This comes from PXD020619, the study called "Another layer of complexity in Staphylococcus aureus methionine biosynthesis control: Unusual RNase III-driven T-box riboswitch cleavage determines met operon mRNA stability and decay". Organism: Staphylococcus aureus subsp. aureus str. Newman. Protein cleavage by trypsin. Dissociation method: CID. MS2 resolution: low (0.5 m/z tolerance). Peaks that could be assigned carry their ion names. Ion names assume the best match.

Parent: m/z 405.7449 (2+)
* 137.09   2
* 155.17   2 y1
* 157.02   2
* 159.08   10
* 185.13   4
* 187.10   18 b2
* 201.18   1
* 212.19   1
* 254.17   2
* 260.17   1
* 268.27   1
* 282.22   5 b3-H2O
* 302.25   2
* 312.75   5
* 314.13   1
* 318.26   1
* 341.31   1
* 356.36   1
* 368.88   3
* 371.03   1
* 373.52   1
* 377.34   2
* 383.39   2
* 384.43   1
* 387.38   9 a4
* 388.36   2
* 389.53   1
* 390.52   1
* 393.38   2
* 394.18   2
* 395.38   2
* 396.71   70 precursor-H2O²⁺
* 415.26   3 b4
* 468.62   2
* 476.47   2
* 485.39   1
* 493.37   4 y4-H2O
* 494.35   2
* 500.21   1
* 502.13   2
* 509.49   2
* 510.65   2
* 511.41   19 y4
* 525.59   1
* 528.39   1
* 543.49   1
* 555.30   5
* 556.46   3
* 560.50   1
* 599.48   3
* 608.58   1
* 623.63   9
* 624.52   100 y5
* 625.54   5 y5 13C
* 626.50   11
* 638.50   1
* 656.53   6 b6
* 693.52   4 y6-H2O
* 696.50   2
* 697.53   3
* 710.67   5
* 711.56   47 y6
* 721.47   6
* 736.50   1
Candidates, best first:
#1 VSLDQIK[Label:13C(6)15N(2)] (high, 99%)
Modifications: a heavy SILAC label on K7
Calculated mass: 809.4738 Da
Mass error: +1.8 ppm
Intensity explained: 69%
Backbone bonds with an ion: 5 of 6
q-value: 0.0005
Source protein: Aldo/keto reductase family protein (NWMN_1408, A0A0H3K8Q3)
Position in protein: 280-286
Taxon: Staphylococcus aureus
Stretches of unproven order: Q5-I6